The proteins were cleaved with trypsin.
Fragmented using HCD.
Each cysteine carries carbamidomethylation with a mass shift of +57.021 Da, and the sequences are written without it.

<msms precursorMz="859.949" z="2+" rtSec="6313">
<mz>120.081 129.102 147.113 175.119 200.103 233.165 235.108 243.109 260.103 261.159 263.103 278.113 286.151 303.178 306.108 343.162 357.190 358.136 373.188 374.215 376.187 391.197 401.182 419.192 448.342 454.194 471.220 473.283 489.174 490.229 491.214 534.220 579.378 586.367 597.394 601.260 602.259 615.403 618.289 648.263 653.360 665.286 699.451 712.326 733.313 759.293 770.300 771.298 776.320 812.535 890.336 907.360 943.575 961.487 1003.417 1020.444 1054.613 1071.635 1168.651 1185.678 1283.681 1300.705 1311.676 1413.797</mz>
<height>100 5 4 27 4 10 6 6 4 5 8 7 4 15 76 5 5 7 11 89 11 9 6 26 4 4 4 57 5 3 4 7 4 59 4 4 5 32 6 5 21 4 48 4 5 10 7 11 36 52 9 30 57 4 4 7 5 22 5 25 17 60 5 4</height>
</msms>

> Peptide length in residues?
14 residues long.

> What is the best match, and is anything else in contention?
[Carbamyl]-DFIDNQMLLLVAQR (99%)

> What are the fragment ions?
175.119 → y1+
303.178 → y2+
374.215 → y3+
473.283 → y4+
586.367 → y5+
699.451 → y6+
812.535 → y7+
943.575 → y8+
1071.635 → y9+
1185.678 → y10+
1300.705 → y11+
1413.797 → y12+
306.108 → b2+
419.192 → b3+
534.220 → b4+
648.263 → b5+
776.320 → b6+
907.360 → b7+
1020.444 → b8+
286.151 → y2-NH3+
357.190 → y3-NH3+
1054.613 → y9-NH3+
1168.651 → y10-NH3+
1283.681 → y11-NH3+
401.182 → b3-H2O+
759.293 → b6-NH3+
890.336 → b7-NH3+
1003.417 → b8-NH3+
278.113 → a2+
391.197 → a3+
200.103 → internal AQ
233.165 → internal FI-CO
243.109 → internal NQ
261.159 → internal FI
343.162 → internal IDN
358.136 → internal DNQ
373.188 → internal QML
376.187 → internal FID
471.220 → internal IDNQ
489.174 → internal DNQM
490.229 → internal FIDN
120.081 → immonium F

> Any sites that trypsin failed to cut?
Count: 0.

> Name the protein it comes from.
Protein phosphatase Slingshot homolog 3 (SSH3, Q8TE77), residues 313 to 326.

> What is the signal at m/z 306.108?
The peak at m/z 306.108 is b2+: the first 2 residues (DF), charge 1+.